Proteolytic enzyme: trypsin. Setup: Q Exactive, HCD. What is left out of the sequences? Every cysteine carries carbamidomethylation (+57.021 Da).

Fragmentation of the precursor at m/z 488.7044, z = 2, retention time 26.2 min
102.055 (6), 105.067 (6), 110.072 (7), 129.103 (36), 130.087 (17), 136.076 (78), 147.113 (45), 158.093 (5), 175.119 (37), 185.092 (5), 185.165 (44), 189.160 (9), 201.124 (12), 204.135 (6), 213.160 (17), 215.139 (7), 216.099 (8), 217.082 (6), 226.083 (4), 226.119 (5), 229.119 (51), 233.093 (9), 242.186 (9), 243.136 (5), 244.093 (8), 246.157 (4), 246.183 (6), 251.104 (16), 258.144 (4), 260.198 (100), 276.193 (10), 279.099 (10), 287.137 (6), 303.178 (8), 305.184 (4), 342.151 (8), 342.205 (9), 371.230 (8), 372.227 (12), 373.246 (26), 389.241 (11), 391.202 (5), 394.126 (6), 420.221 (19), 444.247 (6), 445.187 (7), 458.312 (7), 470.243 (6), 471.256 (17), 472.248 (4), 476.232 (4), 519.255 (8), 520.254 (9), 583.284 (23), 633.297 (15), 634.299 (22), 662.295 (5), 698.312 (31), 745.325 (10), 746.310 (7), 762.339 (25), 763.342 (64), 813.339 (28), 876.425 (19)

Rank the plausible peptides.
* YDDYGSTR | 0.99

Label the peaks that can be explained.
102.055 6 none
105.067 6 none
110.072 7 none
129.103 36 none
130.087 17 none
136.076 78 Imm-Y
147.113 45 none
158.093 5 y1-NH3
175.119 37 y1
185.092 5 none
185.165 44 none
189.160 9 none
201.124 12 none
204.135 6 none
213.160 17 none
215.139 7 none
216.099 8 none
217.082 6 none
226.083 4 none
226.119 5 none
229.119 51 none
233.093 9 none
242.186 9 none
243.136 5 none
244.093 8 none
246.157 4 none
246.183 6 none
251.104 16 a2
258.144 4 none
260.198 100 none
276.193 10 none
279.099 10 b2
287.137 6 none
303.178 8 none
305.184 4 none
342.151 8 none
342.205 9 none
371.230 8 none
372.227 12 none
373.246 26 none
389.241 11 none
391.202 5 none
394.126 6 b3
420.221 19 y4
444.247 6 none
445.187 7 none
458.312 7 none
470.243 6 none
471.256 17 none
472.248 4 none
476.232 4 none
519.255 8 none
520.254 9 none
583.284 23 y5
633.297 15 none
634.299 22 none
662.295 5 none
698.312 31 y6
745.325 10 none
746.310 7 none
762.339 25 none
763.342 64 none
813.339 28 y7
876.425 19 none

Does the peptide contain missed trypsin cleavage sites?
None.

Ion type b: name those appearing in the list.
b2 and b3.

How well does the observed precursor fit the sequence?
The calculated m/z equals 488.7040; accordingly, the error equals +0.9 ppm.